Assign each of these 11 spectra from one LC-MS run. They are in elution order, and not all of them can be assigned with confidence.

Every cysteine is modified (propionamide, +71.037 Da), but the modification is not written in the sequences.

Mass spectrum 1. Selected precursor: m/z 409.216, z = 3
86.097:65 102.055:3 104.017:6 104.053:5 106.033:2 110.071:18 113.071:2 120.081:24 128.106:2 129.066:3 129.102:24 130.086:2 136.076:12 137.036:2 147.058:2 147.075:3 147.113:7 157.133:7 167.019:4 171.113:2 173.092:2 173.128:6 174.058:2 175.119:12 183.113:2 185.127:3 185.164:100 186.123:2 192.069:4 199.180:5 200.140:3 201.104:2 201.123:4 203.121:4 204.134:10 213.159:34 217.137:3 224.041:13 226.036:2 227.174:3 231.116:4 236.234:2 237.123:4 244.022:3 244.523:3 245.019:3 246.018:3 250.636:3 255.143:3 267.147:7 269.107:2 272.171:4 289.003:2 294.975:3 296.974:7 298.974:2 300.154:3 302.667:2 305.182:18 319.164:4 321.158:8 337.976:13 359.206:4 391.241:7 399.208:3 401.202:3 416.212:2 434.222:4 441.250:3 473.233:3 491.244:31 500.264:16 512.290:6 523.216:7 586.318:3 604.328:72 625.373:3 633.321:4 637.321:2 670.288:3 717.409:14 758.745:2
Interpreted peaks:
175.119 y1
272.171 y2
500.264 y4
250.636 y4^2+
637.321 y5
319.164 y5^2+
434.222 y7^2+
359.206 b3
255.143 y2-NH3
441.250 b4-NH3
104.053 immonium M
110.071 immonium H
Best match: KMVVMHPMPR (confidence 90%)
Matched intensity: 11%
Bond coverage: 5 of 9
Protein match: Multifunctional protein CAD (Cad, B2RQC6)
Likely interfering peptide: VLLGETGK (2+), giving y1 147.113, y2 204.134, b2 213.159, y3 305.182, y5 491.244, y6 604.328, y7 717.409

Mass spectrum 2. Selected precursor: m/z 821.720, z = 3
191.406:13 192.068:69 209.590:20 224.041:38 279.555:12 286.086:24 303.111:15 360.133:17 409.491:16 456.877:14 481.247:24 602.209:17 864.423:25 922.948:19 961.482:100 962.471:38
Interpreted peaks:
864.423 y8
961.482 y9
481.247 y9^2+
922.948 y19^2+
303.111 b2
360.133 b3
286.086 b2-NH3
602.209 b5-NH3
Best match: QCGQMPATATTAAAQPPTAHGPER (confidence 60%)

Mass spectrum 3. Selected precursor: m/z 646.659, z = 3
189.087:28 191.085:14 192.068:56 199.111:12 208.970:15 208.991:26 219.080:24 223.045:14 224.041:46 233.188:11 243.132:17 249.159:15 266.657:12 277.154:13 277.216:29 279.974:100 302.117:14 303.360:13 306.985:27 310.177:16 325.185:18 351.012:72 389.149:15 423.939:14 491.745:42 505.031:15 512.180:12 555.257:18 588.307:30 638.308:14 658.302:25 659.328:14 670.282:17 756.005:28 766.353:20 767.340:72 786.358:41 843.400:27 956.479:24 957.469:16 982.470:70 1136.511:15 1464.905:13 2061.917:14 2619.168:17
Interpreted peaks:
199.111 y3^2+
658.302 y6
786.358 y7
982.470 y9
491.745 y9^2+
843.400 b8
956.479 b9
325.185 internal PVQ
Best match: TAGQKPEMLPVQSSSYSK (confidence 90%)
Matched intensity: 22%
Bond coverage: 5 of 17
Protein match: Centrosome-associated protein ALMS1 (Alms1, Q8K4E0)

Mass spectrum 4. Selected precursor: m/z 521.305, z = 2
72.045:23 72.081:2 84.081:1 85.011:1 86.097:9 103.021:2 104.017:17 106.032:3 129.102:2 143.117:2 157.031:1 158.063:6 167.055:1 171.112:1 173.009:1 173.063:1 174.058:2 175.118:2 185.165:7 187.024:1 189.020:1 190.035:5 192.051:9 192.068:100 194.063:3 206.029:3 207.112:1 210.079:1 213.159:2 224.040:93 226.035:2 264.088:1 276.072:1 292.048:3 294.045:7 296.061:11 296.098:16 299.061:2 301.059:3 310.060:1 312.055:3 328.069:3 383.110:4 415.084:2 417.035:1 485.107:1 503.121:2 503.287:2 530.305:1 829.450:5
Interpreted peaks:
175.118 y1
530.305 y5
829.450 y8
213.159 b2
185.165 a2
72.081 immonium V
86.097 immonium L/I
Best match: IVGELVQAGR (confidence 90%)
Matched intensity: 7%
Bond coverage: 3 of 9
Protein match: Inositol 1,4,5-trisphosphate receptor-interacting protein-like 2 (Itpripl2, Q3UV16)

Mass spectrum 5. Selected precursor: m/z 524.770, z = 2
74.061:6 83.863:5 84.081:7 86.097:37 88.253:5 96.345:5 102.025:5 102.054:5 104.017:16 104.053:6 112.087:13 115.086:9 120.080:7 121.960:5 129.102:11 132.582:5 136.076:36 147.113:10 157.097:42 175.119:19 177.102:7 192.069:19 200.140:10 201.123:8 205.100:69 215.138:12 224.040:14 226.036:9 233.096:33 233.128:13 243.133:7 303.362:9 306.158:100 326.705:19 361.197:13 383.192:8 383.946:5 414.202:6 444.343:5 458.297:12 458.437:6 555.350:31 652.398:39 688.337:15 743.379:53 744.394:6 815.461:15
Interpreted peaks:
175.119 y1
306.158 y2
688.337 y6
205.100 b2
361.197 b3
743.379 b7
177.102 a2
383.192 internal PGLD
86.097 immonium L/I
104.053 immonium M
112.087 immonium R-NH3
120.080 immonium F
Best match: GFRPGLDMR (confidence 90%)
Matched intensity: 44%
Bond coverage: 4 of 8
Protein match: Liprin-beta-1 (Ppfibp1, Q8C8U0)

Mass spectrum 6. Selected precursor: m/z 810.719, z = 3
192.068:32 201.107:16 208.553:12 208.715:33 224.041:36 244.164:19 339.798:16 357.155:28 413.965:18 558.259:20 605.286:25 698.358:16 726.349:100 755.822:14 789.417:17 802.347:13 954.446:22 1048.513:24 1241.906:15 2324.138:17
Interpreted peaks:
244.164 y2
605.286 y5
789.417 y7
1048.513 y10
558.259 b6
726.349 b8
954.446 b10
698.358 a8
357.155 internal PMQ
Best match: GRDAGTPAPMQEGNGTTAIMETPK (confidence 90%)
Matched intensity: 55%
Bond coverage: 7 of 23
Protein match: Proliferation marker protein Ki-67 (Mki67, E9PVX6)

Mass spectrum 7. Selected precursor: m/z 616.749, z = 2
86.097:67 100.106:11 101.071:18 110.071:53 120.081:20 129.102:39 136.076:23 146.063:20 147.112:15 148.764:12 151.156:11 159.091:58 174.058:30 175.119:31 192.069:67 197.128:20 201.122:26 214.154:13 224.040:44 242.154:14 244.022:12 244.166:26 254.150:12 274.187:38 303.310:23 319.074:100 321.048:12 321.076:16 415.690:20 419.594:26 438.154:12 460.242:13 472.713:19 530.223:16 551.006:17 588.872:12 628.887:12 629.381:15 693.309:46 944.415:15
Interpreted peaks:
175.119 y1
693.309 y6
415.690 y7^2+
944.415 y9
472.713 y9^2+
530.223 y10^2+
174.058 b1
146.063 a1
110.071 immonium H
159.091 immonium W
Best match: (+42.01)-MDGGHGGMWSR (confidence 99%)
Matched intensity: 29%
Bond coverage: 5 of 10
Protein match: Protein zwilch (Zwilch, G3X9Z0)

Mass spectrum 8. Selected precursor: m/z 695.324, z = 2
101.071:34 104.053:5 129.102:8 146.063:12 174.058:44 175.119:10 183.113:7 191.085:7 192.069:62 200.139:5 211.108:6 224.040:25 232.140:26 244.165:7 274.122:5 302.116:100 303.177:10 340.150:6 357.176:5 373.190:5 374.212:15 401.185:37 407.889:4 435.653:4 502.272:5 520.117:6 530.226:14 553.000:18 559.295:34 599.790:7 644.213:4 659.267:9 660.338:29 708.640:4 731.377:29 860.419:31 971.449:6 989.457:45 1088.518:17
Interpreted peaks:
175.119 y1
731.377 y6
860.419 y7
989.457 y8
302.116 b3
401.185 b4
530.226 b5
659.267 b6
971.449 y8-H2O
274.122 a3
373.190 a4
104.053 immonium M
Best match: GM(+15.99)PVEEDVGRER (confidence 90%)
Matched intensity: 42%
Bond coverage: 5 of 11
Protein match: Sodium-coupled neutral amino acid transporter 7 (Slc38a7, Q8BWH0)

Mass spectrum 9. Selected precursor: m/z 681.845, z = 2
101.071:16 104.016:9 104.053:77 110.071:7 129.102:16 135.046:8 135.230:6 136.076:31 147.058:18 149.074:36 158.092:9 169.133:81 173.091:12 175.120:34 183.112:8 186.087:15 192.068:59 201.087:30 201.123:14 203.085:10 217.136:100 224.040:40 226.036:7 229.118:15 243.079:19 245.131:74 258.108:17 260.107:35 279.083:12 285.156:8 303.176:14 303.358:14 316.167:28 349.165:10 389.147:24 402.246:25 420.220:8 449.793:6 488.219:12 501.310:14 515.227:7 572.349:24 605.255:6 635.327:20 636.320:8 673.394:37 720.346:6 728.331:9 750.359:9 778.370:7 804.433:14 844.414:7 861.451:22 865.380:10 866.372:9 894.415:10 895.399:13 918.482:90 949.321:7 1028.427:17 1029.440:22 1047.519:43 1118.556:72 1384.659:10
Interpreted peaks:
175.120 y1
303.176 y2
402.246 y3
501.310 y4
572.349 y5
673.394 y6
804.433 y7
861.451 y8
918.482 y9
1047.519 y10
1118.556 y11
245.131 b2
316.167 b3
158.092 y1-NH3
217.136 a2
173.091 internal TA
201.087 internal AE
203.085 internal MA
258.108 internal AEG
389.147 internal MAEG
101.071 immonium Q
104.053 immonium M
Best match: LMAEGGMTAVVQR (confidence 99%)
Matched intensity: 54%
Bond coverage: 11 of 12
Protein match: Activating molecule in BECN1-regulated autophagy protein 1 (Ambra1, A2AH22)

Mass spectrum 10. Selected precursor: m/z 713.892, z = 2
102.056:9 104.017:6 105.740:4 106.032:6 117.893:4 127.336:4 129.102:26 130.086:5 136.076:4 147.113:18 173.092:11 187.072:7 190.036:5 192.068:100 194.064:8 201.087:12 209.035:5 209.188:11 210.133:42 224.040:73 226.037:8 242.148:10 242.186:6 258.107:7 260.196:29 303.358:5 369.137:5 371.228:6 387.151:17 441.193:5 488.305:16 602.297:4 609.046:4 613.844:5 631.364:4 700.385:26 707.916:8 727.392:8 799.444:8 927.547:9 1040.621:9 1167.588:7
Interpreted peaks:
147.113 y1
260.196 y2
488.305 y4
700.385 y6
799.444 y7
927.547 y8
1040.621 y9
613.844 y11^2+
201.087 b2
258.107 b3
387.151 b4
727.392 b7
1167.588 b11
129.102 y1-H2O
130.086 y1-NH3
242.186 y2-H2O
371.228 y3-H2O
369.137 b4-H2O
173.092 a2
441.193 internal PDVE
102.056 immonium E
Best match: AEGEIKVPDVELK (confidence 99%)
Matched intensity: 43%
Bond coverage: 9 of 12
Protein match: AHNAK nucleoprotein (Ahnak, E9Q616)

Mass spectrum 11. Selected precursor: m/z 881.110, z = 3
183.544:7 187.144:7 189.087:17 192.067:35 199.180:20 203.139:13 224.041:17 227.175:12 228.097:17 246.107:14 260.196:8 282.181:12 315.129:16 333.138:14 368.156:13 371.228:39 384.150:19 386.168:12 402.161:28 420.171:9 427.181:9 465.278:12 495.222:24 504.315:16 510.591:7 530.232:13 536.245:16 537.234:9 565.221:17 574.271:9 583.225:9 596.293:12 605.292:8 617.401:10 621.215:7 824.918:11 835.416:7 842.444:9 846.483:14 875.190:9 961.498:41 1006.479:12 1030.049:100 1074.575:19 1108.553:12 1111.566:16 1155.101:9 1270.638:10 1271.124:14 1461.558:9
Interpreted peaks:
495.222 y4
1030.049 y18^2+
1111.566 y19^2+
1155.101 y20^2+
333.138 b4
420.171 b5
583.225 b6
315.129 b4-H2O
402.161 b5-H2O
565.221 b6-H2O
1108.553 b21-H2O^2+
228.097 internal SGT-H2O
246.107 internal SGT
282.181 internal API
Best match: SSGTSYPDVLKCLKAPILSDSSCK (confidence 60%)

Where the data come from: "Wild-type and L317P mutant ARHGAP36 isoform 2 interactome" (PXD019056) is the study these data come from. Species: Mus musculus. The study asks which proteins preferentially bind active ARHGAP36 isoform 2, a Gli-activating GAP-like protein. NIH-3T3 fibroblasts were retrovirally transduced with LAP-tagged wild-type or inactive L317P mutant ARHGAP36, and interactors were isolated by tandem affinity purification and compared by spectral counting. Experimental condition: strain: NIH-3T3; material: fibroblast cells; treatment: retroviral transduction of ARHGAP36-LAP; time: 24 hours after transduction; medium: DMEM with 10% calf serum; extract: LAP tandem affinity purification (anti-GFP and S-protein beads), on-bead digest. Enzyme: trypsin.